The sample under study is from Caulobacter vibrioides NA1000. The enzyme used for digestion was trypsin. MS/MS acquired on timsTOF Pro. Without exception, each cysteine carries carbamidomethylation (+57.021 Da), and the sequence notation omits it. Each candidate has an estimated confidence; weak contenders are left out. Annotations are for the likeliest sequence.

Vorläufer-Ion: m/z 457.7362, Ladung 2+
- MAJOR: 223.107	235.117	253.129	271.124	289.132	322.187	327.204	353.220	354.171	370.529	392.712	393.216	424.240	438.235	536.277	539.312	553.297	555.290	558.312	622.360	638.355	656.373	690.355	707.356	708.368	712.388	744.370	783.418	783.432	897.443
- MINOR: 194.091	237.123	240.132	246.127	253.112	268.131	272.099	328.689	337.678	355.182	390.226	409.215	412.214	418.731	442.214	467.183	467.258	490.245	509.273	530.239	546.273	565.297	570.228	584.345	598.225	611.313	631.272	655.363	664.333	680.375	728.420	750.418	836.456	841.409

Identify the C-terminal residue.
The residue is arginine (R).

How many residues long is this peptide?
Length: 8 residues.

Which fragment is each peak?
712.388 y6, 558.312 y4, 783.432 y7, 322.187 y2, 442.214 y3-NH3, 655.363 y5

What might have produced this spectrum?
MAGPVHFR, confident, 99%